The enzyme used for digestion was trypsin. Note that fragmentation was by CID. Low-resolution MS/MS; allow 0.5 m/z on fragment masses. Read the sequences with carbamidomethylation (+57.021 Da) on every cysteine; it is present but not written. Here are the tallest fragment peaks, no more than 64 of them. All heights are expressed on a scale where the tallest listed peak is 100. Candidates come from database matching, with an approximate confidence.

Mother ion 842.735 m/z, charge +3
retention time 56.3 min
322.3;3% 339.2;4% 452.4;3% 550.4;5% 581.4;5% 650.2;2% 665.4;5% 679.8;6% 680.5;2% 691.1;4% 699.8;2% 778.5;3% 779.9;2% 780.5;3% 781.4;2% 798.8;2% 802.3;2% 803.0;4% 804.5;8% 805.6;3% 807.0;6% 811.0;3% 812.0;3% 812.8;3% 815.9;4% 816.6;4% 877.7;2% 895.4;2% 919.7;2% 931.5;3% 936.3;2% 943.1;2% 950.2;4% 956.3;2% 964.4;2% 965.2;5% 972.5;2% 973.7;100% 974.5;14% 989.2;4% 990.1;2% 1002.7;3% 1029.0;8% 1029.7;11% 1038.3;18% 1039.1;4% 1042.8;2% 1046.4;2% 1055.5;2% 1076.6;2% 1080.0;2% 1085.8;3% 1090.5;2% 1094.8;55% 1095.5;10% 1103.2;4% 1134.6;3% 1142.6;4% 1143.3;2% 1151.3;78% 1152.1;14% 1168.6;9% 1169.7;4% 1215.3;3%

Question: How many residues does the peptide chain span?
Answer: 21 residues in total.

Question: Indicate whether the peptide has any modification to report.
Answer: No reportable modification.

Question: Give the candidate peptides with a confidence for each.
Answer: PQILEPRPQSPDLCDDDVEFR, 0.99

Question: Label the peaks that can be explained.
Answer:
* 339.2 = b3
* 452.4 = b4
* 550.4 = y4
* 581.4 = b5
* 665.4 = y5
* 691.1 = y11(2+)
* 780.5 = y6
* 781.4 = y6 iso1
* 804.5 = y20-18(3+)
* 895.4 = y7
* 973.7 = y16(2+)
* 989.2 = b17(2+)
* 1029.0 = y17-18(2+)
* 1029.7 = b18-18(2+) or y17-17(2+)
* 1038.3 = y17(2+)
* 1055.5 = y8
* 1094.8 = y18(2+)
* 1103.2 = b19(2+)
* 1151.3 = y19(2+)
* 1168.6 = y9
* 1169.7 = y9 iso1
* 1215.3 = y20(2+)